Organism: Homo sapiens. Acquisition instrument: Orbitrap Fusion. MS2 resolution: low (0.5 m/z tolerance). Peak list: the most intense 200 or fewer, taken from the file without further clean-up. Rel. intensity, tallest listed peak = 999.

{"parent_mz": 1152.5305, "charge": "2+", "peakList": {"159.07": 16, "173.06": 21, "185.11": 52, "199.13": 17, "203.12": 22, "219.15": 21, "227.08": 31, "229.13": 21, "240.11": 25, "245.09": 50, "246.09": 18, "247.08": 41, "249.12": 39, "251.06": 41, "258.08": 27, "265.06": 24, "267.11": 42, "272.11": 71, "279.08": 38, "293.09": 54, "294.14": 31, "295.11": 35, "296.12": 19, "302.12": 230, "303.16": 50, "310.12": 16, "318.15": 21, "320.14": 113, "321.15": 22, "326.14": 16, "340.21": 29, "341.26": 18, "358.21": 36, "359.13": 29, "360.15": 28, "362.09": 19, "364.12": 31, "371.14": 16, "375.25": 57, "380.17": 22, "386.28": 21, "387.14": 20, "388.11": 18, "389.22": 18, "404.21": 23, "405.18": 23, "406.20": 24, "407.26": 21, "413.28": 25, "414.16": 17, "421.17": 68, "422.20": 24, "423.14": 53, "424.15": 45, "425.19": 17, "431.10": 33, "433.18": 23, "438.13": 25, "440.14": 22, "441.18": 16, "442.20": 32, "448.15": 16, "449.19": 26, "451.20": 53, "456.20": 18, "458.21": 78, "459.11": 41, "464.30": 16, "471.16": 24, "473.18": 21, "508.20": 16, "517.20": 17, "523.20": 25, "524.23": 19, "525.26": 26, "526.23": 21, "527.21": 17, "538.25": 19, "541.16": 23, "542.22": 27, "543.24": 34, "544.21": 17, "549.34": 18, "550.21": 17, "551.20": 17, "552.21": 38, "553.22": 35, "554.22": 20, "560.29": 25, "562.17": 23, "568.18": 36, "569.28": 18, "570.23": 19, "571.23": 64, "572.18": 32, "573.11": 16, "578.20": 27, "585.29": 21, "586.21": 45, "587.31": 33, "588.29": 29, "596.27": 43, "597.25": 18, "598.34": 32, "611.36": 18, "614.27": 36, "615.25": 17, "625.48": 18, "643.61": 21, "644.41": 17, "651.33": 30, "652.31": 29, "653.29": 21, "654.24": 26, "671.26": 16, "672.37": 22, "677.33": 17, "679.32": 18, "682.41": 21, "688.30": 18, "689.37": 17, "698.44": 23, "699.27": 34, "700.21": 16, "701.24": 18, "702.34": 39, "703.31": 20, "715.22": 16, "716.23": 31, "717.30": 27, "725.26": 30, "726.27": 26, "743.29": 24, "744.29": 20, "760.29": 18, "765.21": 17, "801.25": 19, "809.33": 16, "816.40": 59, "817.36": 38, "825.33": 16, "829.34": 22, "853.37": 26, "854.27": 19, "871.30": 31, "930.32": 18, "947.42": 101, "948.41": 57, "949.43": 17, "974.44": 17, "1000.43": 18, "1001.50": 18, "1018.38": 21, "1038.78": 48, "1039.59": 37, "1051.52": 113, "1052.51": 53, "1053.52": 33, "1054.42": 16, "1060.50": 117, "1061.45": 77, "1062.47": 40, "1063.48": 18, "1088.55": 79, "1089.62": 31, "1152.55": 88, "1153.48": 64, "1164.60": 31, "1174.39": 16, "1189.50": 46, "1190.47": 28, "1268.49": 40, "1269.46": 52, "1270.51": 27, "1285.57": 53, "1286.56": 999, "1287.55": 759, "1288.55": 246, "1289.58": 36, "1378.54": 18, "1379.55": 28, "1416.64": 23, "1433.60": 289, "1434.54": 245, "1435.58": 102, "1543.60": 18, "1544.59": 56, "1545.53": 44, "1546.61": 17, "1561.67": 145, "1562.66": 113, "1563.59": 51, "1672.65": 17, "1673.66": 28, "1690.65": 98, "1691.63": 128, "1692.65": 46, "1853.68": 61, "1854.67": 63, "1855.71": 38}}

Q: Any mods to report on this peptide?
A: Yes. Modification list: a heavy SILAC label on R18.

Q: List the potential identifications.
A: ATFMYEQFPELMNMLWSR(+10.01)
Probability: 99%
Could also be: nothing close

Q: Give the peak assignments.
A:
mz,ion
173.06,b2
185.11,y1
272.11,y2
302.12,b3-H2O
320.14,b3
423.14,a4
433.18,b4-H2O
440.14,y3-H2O
451.20,b4
458.21,y3
571.23,y4
572.18,y4 13C
596.27,b5-H2O
597.25,b5-H2O 13C
614.27,b5
615.25,b5 13C
702.34,y5
703.31,y5 13C
725.26,b6-H2O
743.29,b6
816.40,y6
817.36,y6 13C
853.37,b7-H2O
871.30,b7
947.42,y7
948.41,y7 13C
1018.38,b8
1060.50,y8
1061.45,y8 13C
1189.50,y9
1190.47,y9 13C
1286.56,y10
1287.55,y10 13C
1416.64,y11-NH3
1433.60,y11
1434.54,y11 13C
1561.67,y12
1562.66,y12 13C
1690.65,y13
1691.63,y13 13C

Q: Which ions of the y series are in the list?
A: y1, y2, y3, y4, y5, y6, y7, y8, y9, y10, y11, y12 and y13.

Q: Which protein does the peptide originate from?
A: Clathrin interactor 1 (CLINT1, Q14677), residues 50 to 67.

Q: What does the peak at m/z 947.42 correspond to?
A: Assignment for m/z 947.42: y7, i.e. the last 7 residues (MNMLWSR), charge 1+.

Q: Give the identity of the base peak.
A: That peak, m/z 1286.56, is y10: the last 10 residues (PELMNMLWSR), charge 1+.